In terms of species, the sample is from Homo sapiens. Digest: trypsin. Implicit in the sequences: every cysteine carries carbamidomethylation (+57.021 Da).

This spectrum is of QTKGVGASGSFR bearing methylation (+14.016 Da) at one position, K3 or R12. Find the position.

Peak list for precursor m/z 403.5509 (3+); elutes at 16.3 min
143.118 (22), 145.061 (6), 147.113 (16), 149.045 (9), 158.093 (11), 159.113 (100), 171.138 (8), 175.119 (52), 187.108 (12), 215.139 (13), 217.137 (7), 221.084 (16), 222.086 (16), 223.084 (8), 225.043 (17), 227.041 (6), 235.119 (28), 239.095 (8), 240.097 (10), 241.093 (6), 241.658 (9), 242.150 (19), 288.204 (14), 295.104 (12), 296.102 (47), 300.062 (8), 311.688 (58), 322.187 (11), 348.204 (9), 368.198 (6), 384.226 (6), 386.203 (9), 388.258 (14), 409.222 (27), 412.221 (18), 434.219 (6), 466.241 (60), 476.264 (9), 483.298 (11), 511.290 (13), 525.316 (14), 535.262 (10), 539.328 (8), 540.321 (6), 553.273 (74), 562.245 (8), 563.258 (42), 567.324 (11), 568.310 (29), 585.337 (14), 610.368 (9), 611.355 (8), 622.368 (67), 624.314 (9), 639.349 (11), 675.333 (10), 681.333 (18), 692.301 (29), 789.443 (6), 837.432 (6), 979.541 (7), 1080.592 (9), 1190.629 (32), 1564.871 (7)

The fragment evidence, y1+ at 175.119, y4+ at 466.241 and y5+ at 553.273, agrees with K3 but not with R12. The modified site is K3, giving QTK[+14.0157]GVGASGSFR.

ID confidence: 0.85
Assigned peaks: 175.119 is y1+, 322.187 is y2+, 409.222 is y3+, 466.241 is y4+, 553.273 is y5+, 624.314 is y6+, 681.333 is y7+, 837.432 is y9+, 979.541 is y10+, 1080.592 is y11+, 585.337 is b6+, 158.093 is y1-NH3+, 535.262 is y5-H2O+, 412.221 is b4-NH3+, 511.290 is b5-NH3+, 567.324 is b6-H2O+, 568.310 is b6-NH3+, 639.349 is b7-NH3+